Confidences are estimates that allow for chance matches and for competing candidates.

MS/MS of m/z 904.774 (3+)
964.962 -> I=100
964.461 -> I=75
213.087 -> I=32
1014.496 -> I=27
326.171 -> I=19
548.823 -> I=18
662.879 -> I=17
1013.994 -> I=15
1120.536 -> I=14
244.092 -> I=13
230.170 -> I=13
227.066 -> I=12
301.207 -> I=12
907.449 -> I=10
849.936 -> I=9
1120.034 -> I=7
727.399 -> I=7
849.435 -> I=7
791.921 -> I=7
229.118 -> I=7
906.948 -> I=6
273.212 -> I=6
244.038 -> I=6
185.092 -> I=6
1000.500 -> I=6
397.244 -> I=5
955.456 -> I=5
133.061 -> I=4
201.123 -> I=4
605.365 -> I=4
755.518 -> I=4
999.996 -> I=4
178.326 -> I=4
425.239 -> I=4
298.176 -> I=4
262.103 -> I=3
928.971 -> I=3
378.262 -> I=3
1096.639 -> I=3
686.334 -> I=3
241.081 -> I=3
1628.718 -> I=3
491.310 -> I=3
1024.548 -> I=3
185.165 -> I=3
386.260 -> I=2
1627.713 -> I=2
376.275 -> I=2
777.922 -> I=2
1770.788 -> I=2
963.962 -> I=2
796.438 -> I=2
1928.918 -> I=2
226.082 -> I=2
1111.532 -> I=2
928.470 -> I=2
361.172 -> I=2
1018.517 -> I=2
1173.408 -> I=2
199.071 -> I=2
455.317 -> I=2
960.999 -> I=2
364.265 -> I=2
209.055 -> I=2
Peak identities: 133.06 (y(1)+), 262.10 (y(2)+), 361.17 (y(3)+), 686.33 (y(6)+), 301.21 (b(1)+), 755.52 (b(3)+), 378.26 (b(3)++), 491.31 (b(5)++), 1096.64 (b(6)+), 548.82 (b(6)++), 605.37 (b(7)++), 662.88 (b(8)++), 727.40 (b(9)++), 791.92 (b(10)++), 849.44 (b(11)++), 906.95 (b(12)++), 964.46 (b(13)++), 1013.99 (b(14)++), 1120.03 (b(16)++), 244.09 (y(2)-H2O+), 955.46 (b(13)-H2O++), 1111.53 (b(16)-NH3++), 273.21 (a(1)+), 185.09 (internal PD-CO), 201.12 (internal DI-CO), 213.09 (internal PD), 229.12 (internal DI), 326.17 (internal PDL), 425.24 (internal VPDL), 455.32 (internal PK(tmt)), 796.44 (internal PK(tmt)PED), 230.17 (tag ion), 849.94 (b(11)++ 13C), 907.45 (b(12)++ 13C), 964.96 (b(13)++ 13C), 1014.50 (b(14)++ 13C), 1120.54 (b(16)++ 13C)
Peptide: (tmt)-APK(tmt)PEDIDEEDDDVPDLVEN
Posterior probability: 99%
Modified residues: a TMT 6/10/11-plex tag on the N-terminus and a TMT 6/10/11-plex tag on K3 | Elemental formula: C110[13C]8H184N24[15N]2O46 | Calculated mass: 2711.3067 Da | Explained intensity: 85% | Bonds covered: 16 of 19 | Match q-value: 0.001 | From protein: Transcription factor BTF3 homolog 4 (Btf3l4, Q9CQH7) | Location: 129-148 | Measured neutral mass: 2711.300 Da | Termini: one end was not made by the enzyme | Order taken from the database: P2-K3, P4-E5, P15-D16

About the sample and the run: Taxon: Mus musculus. Experimental condition: strain: C57BL/6J; material: quadriceps muscle; extract: TiO2 phosphopeptide enrichment (acetyl-lysine flow-through); sex: female; mixed groups: young, aged, aged + Corylin, pooled reference. Proteolytic enzyme: trypsin. Acquisition was done on Orbitrap Fusion Lumos.